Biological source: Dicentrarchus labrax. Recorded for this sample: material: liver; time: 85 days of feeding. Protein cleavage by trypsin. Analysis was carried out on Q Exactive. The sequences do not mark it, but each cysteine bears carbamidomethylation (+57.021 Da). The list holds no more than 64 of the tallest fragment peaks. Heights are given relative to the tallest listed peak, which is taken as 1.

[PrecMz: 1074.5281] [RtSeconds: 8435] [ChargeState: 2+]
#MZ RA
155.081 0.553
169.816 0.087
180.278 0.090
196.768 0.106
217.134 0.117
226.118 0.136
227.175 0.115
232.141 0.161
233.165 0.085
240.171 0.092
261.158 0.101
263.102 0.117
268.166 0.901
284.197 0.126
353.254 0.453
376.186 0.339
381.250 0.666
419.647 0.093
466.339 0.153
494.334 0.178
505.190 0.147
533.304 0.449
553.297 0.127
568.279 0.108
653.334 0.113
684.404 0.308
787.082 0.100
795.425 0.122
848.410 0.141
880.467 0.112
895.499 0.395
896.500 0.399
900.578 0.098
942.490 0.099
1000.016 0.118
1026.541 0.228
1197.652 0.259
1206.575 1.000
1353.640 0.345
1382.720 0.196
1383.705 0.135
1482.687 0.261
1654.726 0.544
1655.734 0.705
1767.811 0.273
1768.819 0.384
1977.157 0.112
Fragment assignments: y2 at 232.141; y5 at 533.304; y8 at 848.410; y11 at 1206.575; y12 at 1353.640; y13 at 1482.687; y15 at 1654.726; y16 at 1767.811; b2 at 155.081; b3 at 268.166; b4 at 381.250; b5 at 494.334; b8 at 795.425; b9 at 942.490; a3 at 240.171; a4 at 353.254; a5 at 466.339; LL internal at 227.175; GLL internal at 284.197; y15 iso1 at 1655.734; y16 iso1 at 1768.819
Hits: {"PGLLLGDEFPNFEADTTVGR": "90%"}
Modifications: none
Molecular formula: C96H146N24O32
Monoisotopic mass: 2147.0535 Da
Error: -5.5 ppm
Backbone bonds with an ion: 10 of 19
Stretches of unproven order: P1-G2, G6-D7, P10-F12, E13-D15, T16-V18, G19-R20